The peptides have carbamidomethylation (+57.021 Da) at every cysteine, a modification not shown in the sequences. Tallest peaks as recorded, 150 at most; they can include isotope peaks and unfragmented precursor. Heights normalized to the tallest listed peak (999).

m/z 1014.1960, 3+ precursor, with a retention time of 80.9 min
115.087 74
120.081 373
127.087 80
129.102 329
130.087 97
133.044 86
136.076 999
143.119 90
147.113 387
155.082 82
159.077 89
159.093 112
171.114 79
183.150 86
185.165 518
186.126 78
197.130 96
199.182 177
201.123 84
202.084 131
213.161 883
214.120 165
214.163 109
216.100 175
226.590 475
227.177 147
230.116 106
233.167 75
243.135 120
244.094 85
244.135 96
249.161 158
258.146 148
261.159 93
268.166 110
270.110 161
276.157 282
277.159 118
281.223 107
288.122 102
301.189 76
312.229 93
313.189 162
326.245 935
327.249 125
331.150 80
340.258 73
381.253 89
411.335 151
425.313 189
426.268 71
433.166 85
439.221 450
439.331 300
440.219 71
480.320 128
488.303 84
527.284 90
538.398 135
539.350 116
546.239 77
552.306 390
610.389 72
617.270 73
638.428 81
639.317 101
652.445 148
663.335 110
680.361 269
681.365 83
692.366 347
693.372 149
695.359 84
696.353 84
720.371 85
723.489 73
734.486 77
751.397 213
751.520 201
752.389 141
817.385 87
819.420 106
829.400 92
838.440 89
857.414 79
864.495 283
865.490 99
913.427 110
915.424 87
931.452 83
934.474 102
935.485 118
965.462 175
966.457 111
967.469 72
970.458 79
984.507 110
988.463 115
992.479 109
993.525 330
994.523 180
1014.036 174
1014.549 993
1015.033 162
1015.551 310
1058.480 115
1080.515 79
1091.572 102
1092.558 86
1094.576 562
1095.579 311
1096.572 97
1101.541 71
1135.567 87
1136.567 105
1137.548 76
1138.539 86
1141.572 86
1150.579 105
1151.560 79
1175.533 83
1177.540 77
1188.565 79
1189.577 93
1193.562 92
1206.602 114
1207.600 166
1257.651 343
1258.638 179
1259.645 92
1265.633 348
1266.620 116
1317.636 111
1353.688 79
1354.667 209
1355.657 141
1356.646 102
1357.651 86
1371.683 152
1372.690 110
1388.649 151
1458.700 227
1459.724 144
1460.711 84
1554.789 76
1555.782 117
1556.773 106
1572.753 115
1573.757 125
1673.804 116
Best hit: VLLIVNVASQCGLTNSNYTELAQLYEK (confident, 99%)
Mods: only the fixed ones
Chemical formula: C134H218N34O44S
Monoisotopic mass: 3039.5587 Da
Error: +2.5 ppm
Intensity explained: 50%
Backbone bonds with an ion: 20 of 26
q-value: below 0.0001
Observed mass: 3039.566 Da
Stretches of unproven order: V1-L2, A8-L13
Assignments:
- 147.113: y1
- 276.157: y2
- 439.221: y3
- 552.306: y4
- 680.361: y5
- 751.397: y6
- 864.495: y7
- 993.525: y8
- 1094.576: y9
- 1257.651: y10
- 1371.683: y11
- 1458.700: y12
- 1572.753: y13
- 1673.804: y14
- 213.161: b2
- 326.245: b3
- 439.331: b4
- 538.398: b5
- 652.445: b6
- 751.520: b7
- 129.102: y1-H2O
- 130.087: y1-NH3
- 258.146: y2-H2O
- 663.335: y5-NH3
- 1353.688: y11-H2O
- 1354.667: y11-NH3
- 734.486: b7-NH3
- 185.165: a2
- 411.335: a4
- 143.119: int. VA-CO
- 159.077: int. AS
- 171.114: int. VA
- 186.126: int. VN-CO
- 199.182: int. LL-CO
- 202.084: int. NS
- 214.120: int. VN
- 216.100: int. SQ
- 227.177: int. LL
- 243.135: int. EL
- 313.189: int. VNV
- 340.258: int. LLI
- 133.044: imm. C(cam)
- 136.076: imm. Y
- 214.163: b2 iso1
- 277.159: y2 iso1
- 327.249: b3 iso1
- 681.365: y5 iso1
- 994.523: y8 iso1
- 1095.579: y9 iso1
- 1372.690: y11 iso1
- 1573.757: y13 iso1

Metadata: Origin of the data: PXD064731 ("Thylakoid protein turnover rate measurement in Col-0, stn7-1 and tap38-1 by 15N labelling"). Species of origin: Arabidopsis thaliana. Sample details: strain: Col-0; genotype: wild type; treatment: 15N metabolic labelling. Peptides were produced with trypsin as the protease. The peptide ions were fragmented by HCD; the mass spectrometer was Orbitrap Exploris 240.